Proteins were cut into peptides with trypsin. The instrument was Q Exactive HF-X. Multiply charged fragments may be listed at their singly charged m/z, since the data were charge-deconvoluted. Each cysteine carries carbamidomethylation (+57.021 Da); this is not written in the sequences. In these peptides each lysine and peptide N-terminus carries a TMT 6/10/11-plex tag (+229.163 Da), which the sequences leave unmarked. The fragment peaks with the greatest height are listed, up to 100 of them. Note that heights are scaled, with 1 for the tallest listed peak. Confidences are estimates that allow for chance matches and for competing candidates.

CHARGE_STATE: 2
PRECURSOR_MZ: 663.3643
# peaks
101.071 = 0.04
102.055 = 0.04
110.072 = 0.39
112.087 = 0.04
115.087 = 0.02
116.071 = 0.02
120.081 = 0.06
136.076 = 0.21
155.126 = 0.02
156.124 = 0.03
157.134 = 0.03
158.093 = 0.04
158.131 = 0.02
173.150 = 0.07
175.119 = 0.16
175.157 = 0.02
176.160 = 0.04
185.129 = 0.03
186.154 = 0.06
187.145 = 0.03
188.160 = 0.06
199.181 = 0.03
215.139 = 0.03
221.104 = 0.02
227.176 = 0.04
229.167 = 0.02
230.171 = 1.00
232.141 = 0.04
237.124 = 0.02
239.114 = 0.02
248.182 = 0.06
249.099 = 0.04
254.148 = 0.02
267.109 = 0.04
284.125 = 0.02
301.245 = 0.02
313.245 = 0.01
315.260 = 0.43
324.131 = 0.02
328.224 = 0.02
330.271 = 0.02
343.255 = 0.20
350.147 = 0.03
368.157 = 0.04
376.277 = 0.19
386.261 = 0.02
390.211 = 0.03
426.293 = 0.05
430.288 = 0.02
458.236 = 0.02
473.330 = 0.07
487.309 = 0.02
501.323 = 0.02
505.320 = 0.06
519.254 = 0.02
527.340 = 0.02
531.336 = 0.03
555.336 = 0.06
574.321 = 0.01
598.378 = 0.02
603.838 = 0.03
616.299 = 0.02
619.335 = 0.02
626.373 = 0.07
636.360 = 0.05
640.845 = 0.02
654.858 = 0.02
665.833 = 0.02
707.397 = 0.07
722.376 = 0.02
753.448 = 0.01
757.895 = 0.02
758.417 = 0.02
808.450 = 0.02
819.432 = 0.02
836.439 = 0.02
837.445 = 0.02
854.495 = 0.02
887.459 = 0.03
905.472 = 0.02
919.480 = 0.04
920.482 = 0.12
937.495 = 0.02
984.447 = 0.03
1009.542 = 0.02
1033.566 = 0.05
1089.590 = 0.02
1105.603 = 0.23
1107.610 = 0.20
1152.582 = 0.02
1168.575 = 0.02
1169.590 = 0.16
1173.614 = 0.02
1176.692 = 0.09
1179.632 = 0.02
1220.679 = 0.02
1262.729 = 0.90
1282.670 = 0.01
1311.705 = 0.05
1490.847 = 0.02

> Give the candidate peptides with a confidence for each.
IM[Oxidation]EAMEK
P(correct): 99%

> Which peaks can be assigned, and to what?
immonium E	102.055
tag ion	230.171
a(1)	315.260
b(1)	343.255
y(1)	376.277
b(2)-64	426.293
y(2)-18	487.309
y(2)	505.320
b(3)-64	555.336
b(3)	619.335
b(4)-64	626.373
y(3)	636.360
prec-17(2+)	654.858
y(4)	707.397
y(5)	836.439
y(6)-64	919.480

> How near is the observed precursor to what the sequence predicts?
Error in ppm: +0.3 (calculated m/z 663.3641).